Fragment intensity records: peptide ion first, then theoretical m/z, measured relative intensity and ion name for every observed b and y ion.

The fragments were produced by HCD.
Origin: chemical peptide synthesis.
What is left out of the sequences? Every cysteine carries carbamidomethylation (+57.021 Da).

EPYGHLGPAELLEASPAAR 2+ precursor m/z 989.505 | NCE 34
1281.680  100 y13
1224.658  29 y12
175.119  27 y1
1394.764  24 y14
572.315  10 y6
927.526  8 y9
697.330  8 b6
414.246  8 y4
501.278  6 y5
814.442  6 y8
924.984  5 y18 2+
701.358  5 y7
584.246  5 b5

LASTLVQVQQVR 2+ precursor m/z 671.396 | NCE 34
856.500  100 y7
757.432  89 y6
629.373  32 y5
969.584  32 y8
1157.664  32 y10
530.305  26 y4
185.128  24 b2
175.119  20 y1
1070.632  14 y9
402.246  10 y3
373.208  8 b4
274.187  7 y2
1228.701  7 y11
272.160  5 b3
486.292  4 b5
428.754  1 y7 2+

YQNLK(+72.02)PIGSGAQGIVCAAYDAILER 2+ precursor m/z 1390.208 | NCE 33
292.129  100 b2
175.119  98 y1
601.367  93 y5
406.172  81 b3
519.256  77 b4
719.372  35 b5
879.457  32 y7
417.246  28 y3
1021.531  20 y9
304.162  17 y2

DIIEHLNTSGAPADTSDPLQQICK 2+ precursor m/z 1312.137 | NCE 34
608.304  100 b5
886.482  99 y7
307.143  72 y2
721.388  59 b6
1151.569  44 b11
229.118  26 b2
1472.705  24 y13
835.431  23 b7
471.245  19 b4
1080.532  19 b10
548.286  17 y4
936.479  17 b8
420.228  17 y3
342.202  17 b3
1088.541  17 y9
1189.588  15 y10
147.113  15 y1
1737.793  14 b17
1304.615  11 y11

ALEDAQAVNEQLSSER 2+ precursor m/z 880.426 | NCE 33
962.454  100 y8
1132.559  99 y10
1061.522  91 y9
1260.618  50 y11
185.128  39 b2
175.119  35 y1
478.226  32 y4
719.368  30 y6
1331.655  25 y12
848.411  25 y7
1446.682  22 y13
429.198  20 b4
500.235  16 b5
591.310  15 y5
391.194  12 y3
1575.724  10 y14
628.294  9 b6
699.331  9 b7
314.171  8 b3
304.162  7 y2

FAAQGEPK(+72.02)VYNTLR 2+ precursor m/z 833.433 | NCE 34
1062.594  100 y8
1248.658  44 y10
219.113  26 b2
175.119  17 y1
531.801  16 y8 2+
666.357  15 y5
765.425  12 y6
290.150  9 b3
1191.637  9 y9
1376.717  8 y11
503.294  7 y4
965.541  6 y7
1447.754  6 y12
418.208  3 b4
389.251  2 y3
288.203  2 y2
604.273  1 b6
475.230  1 b5

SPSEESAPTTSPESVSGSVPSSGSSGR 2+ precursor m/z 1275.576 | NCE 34
734.343  100 y8
1476.693  49 y16
1862.873  48 y20
1064.497  40 y12
1563.724  22 y17
530.209  16 b5
1250.597  16 y14
977.465  14 y11
833.411  11 y9
688.278  10 b7
1664.772  9 y18
185.092  9 b2
1163.565  9 y13
401.167  8 b4
617.241  7 b6
920.443  7 y10
931.940  6 y20 2+
463.226  5 y5
550.258  5 y6
637.290  5 y7
1379.640  4 y15
1765.820  4 y19
272.124  4 b3
175.119  3 y1

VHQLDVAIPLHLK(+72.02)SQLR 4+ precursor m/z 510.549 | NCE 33
582.348  100 y9 2+
477.280  70 y7 2+
816.494  40 y6
593.304  39 b5
703.410  36 y5
763.410  31 b7
692.373  26 b6
953.553  23 y7
237.135  21 b2
175.119  17 y1
365.193  17 b3
503.294  15 y4
478.277  13 b4
638.890  11 y10 2+
533.822  10 y8 2+
388.568  10 y9 3+
1163.690  9 y9
288.203  9 y2
674.409  9 y11 2+
1066.637  8 y8
297.156  4 b5 2+
647.374  3 y16 3+
416.262  3 y3
346.690  3 b6 2+
876.494  2 b8

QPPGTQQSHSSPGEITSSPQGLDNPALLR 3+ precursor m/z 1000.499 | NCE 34
1193.664  100 y11
968.552  46 y9
683.420  41 y6
597.336  35 y11 2+
1367.728  29 y13
1280.696  26 y12
175.119  21 y1
798.447  21 y7
1468.775  21 y14
569.377  20 y5
226.119  14 b2
1096.611  12 y10
860.400  9 b17 2+
288.203  8 y2
911.531  8 y8
1581.859  6 y15
640.852  4 y12 2+
401.287  4 y3
1310.652  4 y25 2+

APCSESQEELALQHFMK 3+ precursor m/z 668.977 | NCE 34
874.460  100 y7
562.281  56 y4
803.423  53 y6
147.113  38 y1
987.544  36 y8
1018.378  34 b9
169.097  30 b2
425.222  28 y3
690.339  27 y5
889.336  25 b8
1116.587  22 y9
278.153  21 y2
545.202  19 b5
760.293  19 b7
329.128  18 b3
1245.630  15 y10
838.901  10 y14 2+
1131.462  9 b10
402.215  9 y6 2+
494.276  9 y8 2+
632.234  9 b6
437.734  7 y7 2+
1460.720  7 y12
918.916  7 y15 2+
795.385  5 y13 2+